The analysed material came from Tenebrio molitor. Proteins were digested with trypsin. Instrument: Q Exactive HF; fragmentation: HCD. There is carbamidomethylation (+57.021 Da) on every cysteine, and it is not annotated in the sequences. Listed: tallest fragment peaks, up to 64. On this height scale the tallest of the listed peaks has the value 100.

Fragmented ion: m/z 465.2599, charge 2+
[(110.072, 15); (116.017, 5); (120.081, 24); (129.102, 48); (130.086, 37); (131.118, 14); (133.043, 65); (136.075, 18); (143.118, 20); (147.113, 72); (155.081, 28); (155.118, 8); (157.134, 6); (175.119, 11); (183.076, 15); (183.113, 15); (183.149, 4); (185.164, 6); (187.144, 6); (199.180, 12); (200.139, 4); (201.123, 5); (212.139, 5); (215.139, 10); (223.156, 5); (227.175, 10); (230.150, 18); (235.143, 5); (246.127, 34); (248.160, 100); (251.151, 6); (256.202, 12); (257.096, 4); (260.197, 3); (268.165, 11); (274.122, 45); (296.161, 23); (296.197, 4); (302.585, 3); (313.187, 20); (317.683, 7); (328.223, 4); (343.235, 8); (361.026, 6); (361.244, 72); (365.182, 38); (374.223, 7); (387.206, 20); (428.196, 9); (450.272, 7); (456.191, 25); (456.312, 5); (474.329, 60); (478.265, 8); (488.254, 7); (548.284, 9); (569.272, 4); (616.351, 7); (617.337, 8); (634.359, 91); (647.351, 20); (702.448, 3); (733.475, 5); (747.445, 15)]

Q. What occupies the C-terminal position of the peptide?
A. K, lysine.

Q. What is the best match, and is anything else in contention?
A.
* [-17.0265]-QALCILTK (99%)

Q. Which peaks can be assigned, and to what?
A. 129.102 -> y1-H2O; 130.086 -> y1-NH3; 133.043 -> C(cam) immonium; 147.113 -> y1; 155.081 -> a2; 183.076 -> b2; 187.144 -> LT-CO internal; 199.180 -> IL-CO internal; 215.139 -> LT internal; 227.175 -> IL internal; 230.150 -> y2-H2O; 246.127 -> LC-CO internal; 248.160 -> y2; 268.165 -> a3; 274.122 -> LC internal; 296.161 -> b3; 317.683 -> y5 2+; 328.223 -> ILT internal; 343.235 -> y3-H2O; 361.244 -> y3; 374.223 -> y6 2+; 387.206 -> LCI internal; 428.196 -> a4; 456.191 -> b4; 474.329 -> y4; 488.254 -> CILT internal; 569.272 -> b5; 616.351 -> y5-H2O; 617.337 -> y5-NH3; 634.359 -> y5; 747.445 -> y6

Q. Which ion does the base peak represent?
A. The ion y2 gives the peak at m/z 248.160; it corresponds to the last 2 residues (TK), charge 1+.

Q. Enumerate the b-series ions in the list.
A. b2, b3, b4 and b5.

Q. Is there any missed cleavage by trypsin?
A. No missed cleavages.